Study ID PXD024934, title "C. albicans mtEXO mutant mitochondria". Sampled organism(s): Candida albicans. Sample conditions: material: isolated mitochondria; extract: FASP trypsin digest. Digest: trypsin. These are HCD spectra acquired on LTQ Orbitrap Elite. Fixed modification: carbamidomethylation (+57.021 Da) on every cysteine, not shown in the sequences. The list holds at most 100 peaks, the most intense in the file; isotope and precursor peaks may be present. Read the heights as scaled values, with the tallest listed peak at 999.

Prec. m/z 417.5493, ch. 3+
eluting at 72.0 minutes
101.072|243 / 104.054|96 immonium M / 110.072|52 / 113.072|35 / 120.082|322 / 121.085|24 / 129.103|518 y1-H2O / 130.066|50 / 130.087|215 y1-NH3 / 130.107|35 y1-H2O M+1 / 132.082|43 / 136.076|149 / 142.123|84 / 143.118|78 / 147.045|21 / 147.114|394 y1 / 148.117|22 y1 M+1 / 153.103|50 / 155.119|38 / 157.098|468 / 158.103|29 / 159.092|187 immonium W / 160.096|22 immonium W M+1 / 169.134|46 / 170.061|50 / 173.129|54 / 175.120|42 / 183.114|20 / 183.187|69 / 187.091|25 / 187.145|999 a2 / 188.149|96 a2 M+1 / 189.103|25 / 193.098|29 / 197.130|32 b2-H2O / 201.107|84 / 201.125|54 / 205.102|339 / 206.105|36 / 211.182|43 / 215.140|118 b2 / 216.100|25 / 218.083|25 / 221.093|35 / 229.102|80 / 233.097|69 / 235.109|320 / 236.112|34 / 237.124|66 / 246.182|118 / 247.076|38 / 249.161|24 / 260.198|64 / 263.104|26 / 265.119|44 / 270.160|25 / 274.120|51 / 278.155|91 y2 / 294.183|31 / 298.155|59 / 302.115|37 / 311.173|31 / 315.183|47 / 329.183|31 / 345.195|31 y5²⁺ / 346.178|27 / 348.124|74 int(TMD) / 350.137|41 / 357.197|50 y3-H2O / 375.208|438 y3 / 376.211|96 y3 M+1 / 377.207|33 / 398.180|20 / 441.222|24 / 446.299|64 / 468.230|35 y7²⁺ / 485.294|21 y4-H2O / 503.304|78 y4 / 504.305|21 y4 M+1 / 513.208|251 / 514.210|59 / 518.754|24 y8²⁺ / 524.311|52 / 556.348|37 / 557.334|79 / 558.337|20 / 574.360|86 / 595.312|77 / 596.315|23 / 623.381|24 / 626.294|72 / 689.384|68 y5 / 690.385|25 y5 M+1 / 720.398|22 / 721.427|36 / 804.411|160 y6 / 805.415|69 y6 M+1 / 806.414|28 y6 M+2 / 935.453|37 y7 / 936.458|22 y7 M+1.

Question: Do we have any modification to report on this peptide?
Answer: No.

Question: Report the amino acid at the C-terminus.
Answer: Residue: lysine (K).

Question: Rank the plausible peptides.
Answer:
1) TLTMDWKPMK - almost certain

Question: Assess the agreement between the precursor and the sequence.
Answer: The computed m/z is 417.5472; the error is therefore +4.9 ppm.